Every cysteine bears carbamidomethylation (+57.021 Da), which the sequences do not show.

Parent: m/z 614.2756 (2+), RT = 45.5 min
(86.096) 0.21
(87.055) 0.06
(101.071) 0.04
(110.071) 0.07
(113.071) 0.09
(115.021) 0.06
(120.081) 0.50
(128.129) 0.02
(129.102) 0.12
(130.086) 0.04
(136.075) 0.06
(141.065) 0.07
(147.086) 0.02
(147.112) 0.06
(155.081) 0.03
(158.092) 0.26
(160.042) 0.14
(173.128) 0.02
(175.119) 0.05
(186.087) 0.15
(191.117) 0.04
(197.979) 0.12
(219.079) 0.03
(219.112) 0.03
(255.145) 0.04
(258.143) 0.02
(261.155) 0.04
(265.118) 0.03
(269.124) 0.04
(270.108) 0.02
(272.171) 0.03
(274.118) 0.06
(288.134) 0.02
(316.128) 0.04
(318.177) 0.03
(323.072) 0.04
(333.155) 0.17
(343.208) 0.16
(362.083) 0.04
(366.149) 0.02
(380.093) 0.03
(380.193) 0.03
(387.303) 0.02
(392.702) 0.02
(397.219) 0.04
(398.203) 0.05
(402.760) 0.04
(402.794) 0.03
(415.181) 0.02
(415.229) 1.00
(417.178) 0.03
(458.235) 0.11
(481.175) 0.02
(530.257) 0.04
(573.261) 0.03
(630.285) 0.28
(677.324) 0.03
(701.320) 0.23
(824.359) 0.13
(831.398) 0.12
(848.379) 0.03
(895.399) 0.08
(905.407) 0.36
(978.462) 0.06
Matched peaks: a1 87.055; immonium F 120.081; y1-H2O 129.102; y1-NH3 130.086; y1 147.112; internal-PG 155.081; a2 158.092; b2 186.087; internal-AF-CO 191.117; internal-AM[+15.9949] 219.079; internal-AF 219.112; y2 261.155; internal-PGN 269.124; internal-DPG 270.108; b3-NH3 316.128; y3 318.177; b3 333.155; internal-FAM[+15.9949] 366.149; y4-H2O 397.219; y4-NH3 398.203; y4 415.229; internal-FDPG 417.178; internal-AM[+15.9949]FD 481.175; y5 530.257; y6 677.324; y7 824.359; y8-CH4SO 831.398; y8 895.399; y9-CH4SO 978.462
Putative peptide: NAFAM[+15.9949]FDPGNK 0.99
Modifications: oxidation on M5; Mass error: -1.9 ppm; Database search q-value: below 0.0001; Protein match: Myosin regulatory light chain, putative (G4LUD9); Taxon: Schistosoma mansoni

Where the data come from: The sample originates from Schistosoma mansoni. The sample was digested using trypsin. Data acquired on Q Exactive HF.